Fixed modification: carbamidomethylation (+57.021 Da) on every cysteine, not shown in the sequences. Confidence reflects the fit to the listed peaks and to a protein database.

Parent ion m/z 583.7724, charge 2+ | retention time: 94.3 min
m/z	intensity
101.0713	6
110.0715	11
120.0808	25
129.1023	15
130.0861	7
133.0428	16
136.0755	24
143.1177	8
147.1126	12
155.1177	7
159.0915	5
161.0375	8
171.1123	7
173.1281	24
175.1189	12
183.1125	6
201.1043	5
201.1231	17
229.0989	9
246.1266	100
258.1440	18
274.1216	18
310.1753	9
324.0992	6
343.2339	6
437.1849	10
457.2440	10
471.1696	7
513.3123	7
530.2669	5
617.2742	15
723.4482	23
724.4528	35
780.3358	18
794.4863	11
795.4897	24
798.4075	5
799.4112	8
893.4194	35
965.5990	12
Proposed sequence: CILYCFYK, 99%
Modified residues: only the fixed ones; Formula: C55H79N11O13S2; Theoretical neutral mass: 1165.5300 Da; Order taken from the database: C1-I2
Annotated peaks: a2+ = 246.1266; y6+ = 893.4194; F immonium = 120.0808; Y immonium = 136.0755; b2+ = 274.1216; y5+ = 780.3358; a1+ = 133.0428; y1-H2O+ = 129.1023; y4+ = 617.2742; y1+ = 147.1126; y3+ = 457.2440; int(LYC) = 437.1849; y2+ = 310.1753; int(YCF) = 471.1696; y1-NH3+ = 130.0861; int(YC) = 324.0992
Another precursor seems to contribute: SLGIAPLPLQR (2+), giving y1+ = 175.1189; b2+ = 201.1231; b3+ = 258.1440; y4+ = 513.3123; y6+ = 723.4482; y7+ = 794.4863

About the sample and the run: Organisms in this study: Mus musculus and Rattus norvegicus. Recorded for this sample: material: brain membrane fraction; treatment: none (input membranes); method: Q Exactive HF-X, HCD top25. The proteins underwent trypsin digestion. Ion dissociation was performed by HCD.